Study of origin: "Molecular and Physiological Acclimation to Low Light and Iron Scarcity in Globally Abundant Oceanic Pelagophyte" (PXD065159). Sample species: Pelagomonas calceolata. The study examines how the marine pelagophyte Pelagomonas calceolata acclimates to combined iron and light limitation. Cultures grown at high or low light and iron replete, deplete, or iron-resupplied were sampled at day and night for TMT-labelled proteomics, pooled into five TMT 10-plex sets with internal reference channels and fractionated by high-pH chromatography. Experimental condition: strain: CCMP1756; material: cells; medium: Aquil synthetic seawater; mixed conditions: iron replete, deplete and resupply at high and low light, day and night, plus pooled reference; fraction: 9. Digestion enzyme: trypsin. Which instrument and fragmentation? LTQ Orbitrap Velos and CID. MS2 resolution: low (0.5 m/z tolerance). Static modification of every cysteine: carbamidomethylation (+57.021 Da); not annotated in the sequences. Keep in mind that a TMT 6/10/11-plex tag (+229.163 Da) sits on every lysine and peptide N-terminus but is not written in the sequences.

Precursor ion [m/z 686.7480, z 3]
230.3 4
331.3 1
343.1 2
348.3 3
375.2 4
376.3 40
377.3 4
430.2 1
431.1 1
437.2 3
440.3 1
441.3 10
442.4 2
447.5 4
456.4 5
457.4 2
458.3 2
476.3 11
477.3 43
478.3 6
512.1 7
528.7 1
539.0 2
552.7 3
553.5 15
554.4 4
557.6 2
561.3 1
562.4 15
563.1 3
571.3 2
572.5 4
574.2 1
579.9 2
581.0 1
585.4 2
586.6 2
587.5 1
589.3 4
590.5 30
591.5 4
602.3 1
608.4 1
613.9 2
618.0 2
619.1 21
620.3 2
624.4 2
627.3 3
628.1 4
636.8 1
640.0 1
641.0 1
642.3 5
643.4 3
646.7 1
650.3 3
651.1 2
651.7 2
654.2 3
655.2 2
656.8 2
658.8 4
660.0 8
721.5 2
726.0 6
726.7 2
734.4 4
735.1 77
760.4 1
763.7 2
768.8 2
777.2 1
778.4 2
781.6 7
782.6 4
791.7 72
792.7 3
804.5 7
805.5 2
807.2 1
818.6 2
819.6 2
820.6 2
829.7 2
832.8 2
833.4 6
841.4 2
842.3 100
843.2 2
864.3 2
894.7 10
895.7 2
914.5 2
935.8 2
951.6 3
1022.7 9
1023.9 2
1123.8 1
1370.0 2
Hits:
1. LLPEVLGATMDVITK	confident
Modified residues: only the fixed ones | Cleavages seen: 11 of 14 | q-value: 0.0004 | Neutral mass: 2057.222 Da | Residues the ladder does not order: L1-L2, E4-V5, D11-V12
Annotation: [(376.3, "y1"), (477.3, "y2"), (590.5, "y3"), (804.5, "y5"), (456.4, "b2"), (553.5, "b3"), (781.6, "b5"), (894.7, "b6"), (951.6, "b7"), (476.3, "b7²⁺"), (1022.7, "b8"), (562.4, "b9²⁺"), (628.1, "b10²⁺"), (735.1, "b12²⁺"), (791.7, "b13²⁺"), (842.3, "b14²⁺"), (572.5, "y3-H2O"), (619.1, "b10-H2O²⁺"), (726.0, "b12-H2O²⁺"), (377.3, "y1 M+1"), (457.4, "b2 M+1"), (478.3, "y2 M+1"), (591.5, "y3 M+1"), (805.5, "y5 M+1"), (895.7, "b6 M+1"), (1023.9, "b8 M+1")]